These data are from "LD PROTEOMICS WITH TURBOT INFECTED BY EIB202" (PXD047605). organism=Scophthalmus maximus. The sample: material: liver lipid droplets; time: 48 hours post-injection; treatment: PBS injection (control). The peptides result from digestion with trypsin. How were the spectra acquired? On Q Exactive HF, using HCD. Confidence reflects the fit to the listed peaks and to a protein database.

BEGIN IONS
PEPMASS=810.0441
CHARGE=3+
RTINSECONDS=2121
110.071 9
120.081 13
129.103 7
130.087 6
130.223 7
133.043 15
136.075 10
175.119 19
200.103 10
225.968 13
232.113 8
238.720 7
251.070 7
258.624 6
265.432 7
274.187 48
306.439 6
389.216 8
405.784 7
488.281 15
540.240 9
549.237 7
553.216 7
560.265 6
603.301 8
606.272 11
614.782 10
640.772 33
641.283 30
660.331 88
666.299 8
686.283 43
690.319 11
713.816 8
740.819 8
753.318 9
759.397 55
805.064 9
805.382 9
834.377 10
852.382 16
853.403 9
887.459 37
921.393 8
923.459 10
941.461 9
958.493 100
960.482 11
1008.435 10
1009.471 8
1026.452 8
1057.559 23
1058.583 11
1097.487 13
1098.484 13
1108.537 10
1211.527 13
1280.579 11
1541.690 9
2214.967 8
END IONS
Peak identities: y1 at 175.12, y2 at 274.19, y3 at 389.22, y4 at 488.28, y5 at 603.30, y6 at 660.33, y7 at 759.40, y8 at 887.46, y9 at 958.49, y10 at 1057.56, b7 at 753.32, b8 at 852.38, b10 at 1026.45, b11 at 1097.49, b11^2+ at 549.24, b12 at 1211.53, b12^2+ at 606.27, b13^2+ at 686.28, b15 at 1541.69, y9-NH3 at 941.46, b8-H2O at 834.38, b9-H2O at 921.39, b10-H2O at 1008.44, b11-H2O^2+ at 540.24, int(AQ) at 200.10, imm H at 110.07, imm C(cam) at 133.04, b11 isotope at 1098.48
Ranked matches: {"DADGH(+57.02)LSVSSANC(+57.02)VAQVGDVDVR": "low, 40%", "(+57.02)-DADGHLSVSSANC(+57.02)VAQVGDVDVR": "very low, 10%", "DAD(+57.02)GHLSVSSANC(+57.02)VAQVGDVDVR": "very low, 5%", "D(+57.02)ADGHLSVSSANC(+57.02)VAQVGDVDVR": "very low, 5%"}
Precursor neutral mass: 2427.110 Da